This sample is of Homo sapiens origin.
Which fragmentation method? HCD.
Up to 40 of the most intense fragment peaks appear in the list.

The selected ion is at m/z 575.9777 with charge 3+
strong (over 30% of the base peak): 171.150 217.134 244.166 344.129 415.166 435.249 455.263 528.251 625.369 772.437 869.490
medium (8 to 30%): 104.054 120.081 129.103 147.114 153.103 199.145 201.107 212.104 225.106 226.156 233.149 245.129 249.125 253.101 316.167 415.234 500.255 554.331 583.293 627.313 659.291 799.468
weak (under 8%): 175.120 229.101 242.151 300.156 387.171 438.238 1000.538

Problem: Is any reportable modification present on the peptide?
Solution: The answer is no.

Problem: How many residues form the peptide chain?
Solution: 16 residues.

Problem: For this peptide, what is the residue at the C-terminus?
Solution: Lysine, i.e. K.

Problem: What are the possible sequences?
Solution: VVPMDALMPFAVPNPK - near certain

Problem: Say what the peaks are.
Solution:
104.054 → imm M
120.081 → imm F
129.103 → y1-H2O
147.114 → y1
171.150 → a2
199.145 → b2
201.107 → internal PM-CO
212.104 → internal PN
217.134 → internal PF-CO
226.156 → y2-H2O
229.101 → internal PM
244.166 → y2
245.129 → internal PF
300.156 → internal DAL
316.167 → internal PFA
344.129 → internal PMD
415.166 → internal PMDA
415.234 → internal PFAV
435.249 → y8++
438.238 → y4-NH3
455.263 → y4
528.251 → internal PMDAL
554.331 → y5
625.369 → y6
659.291 → internal PMDALM
772.437 → y7
869.490 → y8
1000.538 → y9

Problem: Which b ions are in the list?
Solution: b2.